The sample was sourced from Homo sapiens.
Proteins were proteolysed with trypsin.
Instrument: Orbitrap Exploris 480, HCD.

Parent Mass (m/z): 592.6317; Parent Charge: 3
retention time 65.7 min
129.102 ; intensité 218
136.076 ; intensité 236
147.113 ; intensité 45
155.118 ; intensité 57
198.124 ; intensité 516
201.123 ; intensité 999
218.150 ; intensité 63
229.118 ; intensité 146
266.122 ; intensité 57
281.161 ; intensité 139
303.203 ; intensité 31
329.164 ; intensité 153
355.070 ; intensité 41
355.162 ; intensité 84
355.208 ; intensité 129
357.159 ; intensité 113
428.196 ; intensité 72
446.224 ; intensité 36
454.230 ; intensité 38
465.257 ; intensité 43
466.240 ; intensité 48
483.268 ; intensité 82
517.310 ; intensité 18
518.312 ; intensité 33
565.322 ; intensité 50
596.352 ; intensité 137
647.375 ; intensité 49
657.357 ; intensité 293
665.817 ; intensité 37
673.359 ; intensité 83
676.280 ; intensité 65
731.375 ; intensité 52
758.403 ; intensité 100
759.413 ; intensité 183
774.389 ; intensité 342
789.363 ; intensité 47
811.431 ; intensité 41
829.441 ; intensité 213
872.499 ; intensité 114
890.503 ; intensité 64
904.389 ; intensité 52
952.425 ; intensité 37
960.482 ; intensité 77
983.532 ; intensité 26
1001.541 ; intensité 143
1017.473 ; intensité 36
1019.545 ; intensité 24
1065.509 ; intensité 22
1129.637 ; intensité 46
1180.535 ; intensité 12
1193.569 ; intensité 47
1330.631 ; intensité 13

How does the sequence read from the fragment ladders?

The precursor sits at m/z 592.6317 with charge 3+, so the neutral mass is 1774.873 Da.

The y-ion series, read from the C-terminus, with a start of 19.018 (water plus a proton):
y1 147.113: +128.095 = K
y2 218.150: +71.037 = A
y3 355.208: +137.058 = H
y4 483.268: +128.060 = Q
y5 596.352: +113.084 = L/I
y6 759.413: +163.061 = Y
y7 872.499: +113.086 = L/I
y8 1001.541: +129.042 = E
y9 1129.637: +128.096 = K
Going from the last y ion to the whole peptide (MH+): 646.24 = an unassigned stretch

b series (read from the N-terminus; start 1.007, a proton):
b2 229.118: +228.111 = a gap that could be D + L/I, or E + V, or M + P
b? 904.389: +675.271 = an unassigned stretch
b? 1017.473: +113.084 = L/I
b? 1180.535: +163.062 = Y

The complement of y 1129.637 lies 418.13 from b 229.118: an unassigned stretch

Partial sequence: {228.111}{418.13}KELYLQHAK. Leu and Ile weigh the same, so both are written L.

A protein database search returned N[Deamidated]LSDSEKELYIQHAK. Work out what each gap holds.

N[Deamidated]L weighs 228.111, for the gap of 228.111.
SDSE weighs 418.134, for the gap of 418.13.
The whole peptide comes to 1774.874 Da, against 1774.873 measured.

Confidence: 0.98
Fragment ions:
ion	m/z
y1+	147.113
y2+	218.150
y3+	355.208
y4+	483.268
y5+	596.352
y6+	759.413
y7+	872.499
y8+	1001.541
y9+	1129.637
y9++	565.322
y11++	673.359
y13++	774.389
b2+	229.118
b8+	904.389
b9+	1017.473
b10+	1180.535
y1-H2O+	129.102
y4-H2O+	465.257
y4-NH3+	466.240
y8-H2O+	983.532
a2+	201.123
internal-QH	266.122
Imm-Y	136.076